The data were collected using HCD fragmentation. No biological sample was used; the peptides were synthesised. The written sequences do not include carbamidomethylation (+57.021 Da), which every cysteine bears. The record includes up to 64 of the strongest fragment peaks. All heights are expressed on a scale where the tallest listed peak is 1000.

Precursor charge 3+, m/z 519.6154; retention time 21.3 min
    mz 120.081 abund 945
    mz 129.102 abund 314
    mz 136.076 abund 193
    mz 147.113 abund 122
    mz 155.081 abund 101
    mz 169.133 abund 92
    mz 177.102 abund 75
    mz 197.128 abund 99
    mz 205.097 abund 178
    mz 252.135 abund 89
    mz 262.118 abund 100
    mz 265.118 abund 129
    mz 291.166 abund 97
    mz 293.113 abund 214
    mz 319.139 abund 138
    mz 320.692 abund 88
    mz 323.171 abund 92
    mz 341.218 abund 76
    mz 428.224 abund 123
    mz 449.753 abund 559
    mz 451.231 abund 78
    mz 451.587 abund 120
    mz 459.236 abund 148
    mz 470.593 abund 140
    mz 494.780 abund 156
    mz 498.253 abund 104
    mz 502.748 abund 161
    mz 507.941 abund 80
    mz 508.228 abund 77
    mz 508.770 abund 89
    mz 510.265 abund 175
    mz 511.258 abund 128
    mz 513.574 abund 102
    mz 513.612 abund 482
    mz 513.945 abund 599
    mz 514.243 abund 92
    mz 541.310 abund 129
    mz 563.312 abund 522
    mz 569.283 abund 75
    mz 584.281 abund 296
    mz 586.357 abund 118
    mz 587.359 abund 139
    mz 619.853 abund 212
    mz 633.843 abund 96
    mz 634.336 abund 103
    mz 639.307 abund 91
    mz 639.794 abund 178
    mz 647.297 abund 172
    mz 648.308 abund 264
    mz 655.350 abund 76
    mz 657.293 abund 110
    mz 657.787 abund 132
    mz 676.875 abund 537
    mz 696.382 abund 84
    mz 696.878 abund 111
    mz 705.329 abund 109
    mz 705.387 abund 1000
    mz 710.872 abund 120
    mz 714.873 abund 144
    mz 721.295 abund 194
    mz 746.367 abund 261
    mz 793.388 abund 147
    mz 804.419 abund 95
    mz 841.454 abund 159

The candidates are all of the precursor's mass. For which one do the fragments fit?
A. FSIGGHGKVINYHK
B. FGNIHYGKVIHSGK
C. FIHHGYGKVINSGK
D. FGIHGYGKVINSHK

B, that is, FGNIHYGKVIHSGK. b and y ions matched in the spectrum: 2 for A, 16 for B, 4 for C and 4 for D.

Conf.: 99%
What each peak is:
120.081  imm F
129.102  y1-H2O
136.076  imm Y
147.113  y1
177.102  a2
205.097  b2
291.166  y3
319.139  b3
320.692  y6++
428.224  y4
451.587  y12+++
459.236  b8++
470.593  y13+++
494.780  y9++
508.770  b9++
513.612  prec-H2O+++
513.945  prec-NH3+++
541.310  y5
563.312  y10++
569.283  b5
619.853  y11++
633.843  b11++
676.875  y12++
696.382  y13-H2O++
696.878  y13-NH3++
705.387  y13++